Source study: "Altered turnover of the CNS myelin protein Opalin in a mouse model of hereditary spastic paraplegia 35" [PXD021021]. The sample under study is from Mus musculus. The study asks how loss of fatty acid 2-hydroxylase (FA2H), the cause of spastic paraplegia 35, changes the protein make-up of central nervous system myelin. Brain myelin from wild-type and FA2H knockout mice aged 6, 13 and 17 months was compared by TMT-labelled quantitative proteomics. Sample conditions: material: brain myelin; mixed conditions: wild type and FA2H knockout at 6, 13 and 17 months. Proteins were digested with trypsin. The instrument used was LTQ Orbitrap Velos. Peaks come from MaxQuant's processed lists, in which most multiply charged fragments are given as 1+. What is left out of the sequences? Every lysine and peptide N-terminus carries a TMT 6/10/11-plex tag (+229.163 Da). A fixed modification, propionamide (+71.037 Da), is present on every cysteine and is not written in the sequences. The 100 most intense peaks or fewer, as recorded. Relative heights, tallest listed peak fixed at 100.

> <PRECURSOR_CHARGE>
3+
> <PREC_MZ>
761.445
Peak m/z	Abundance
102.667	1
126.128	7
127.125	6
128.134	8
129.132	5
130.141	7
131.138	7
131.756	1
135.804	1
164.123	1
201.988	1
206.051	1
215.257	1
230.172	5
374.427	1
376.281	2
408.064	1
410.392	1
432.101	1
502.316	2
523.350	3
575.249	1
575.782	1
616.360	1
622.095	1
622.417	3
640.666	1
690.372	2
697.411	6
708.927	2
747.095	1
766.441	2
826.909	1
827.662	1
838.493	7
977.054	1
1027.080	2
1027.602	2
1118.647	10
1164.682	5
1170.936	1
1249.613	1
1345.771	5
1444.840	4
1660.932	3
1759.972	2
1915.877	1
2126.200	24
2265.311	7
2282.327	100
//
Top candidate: TSVKEDLNVSEVFK
Reliability: near certain
Formula: C94[13C]12H175N20[15N]3O31
Theoretical neutral mass: 2281.3138 Da
Intensity explained: 74%
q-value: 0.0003
Taxon: Mus musculus
Observed mass: 2281.313 Da
Peaks accounted for: 376.28 -> y1, 523.35 -> y2, 622.42 -> y3, 838.49 -> y5, 1164.68 -> y8, 502.32 -> b5++, 1118.65 -> b6, 616.36 -> b7++, 1345.77 -> b8, 1444.84 -> b9, 766.44 -> b10++, 1660.93 -> b11, 1759.97 -> b12, 2282.33 -> precursor, 230.17 -> cleaved tag, 126.13 -> tag reporter, 127.13 -> tag reporter, 128.13 -> tag reporter, 129.13 -> tag reporter, 130.14 -> tag reporter, 131.14 -> tag reporter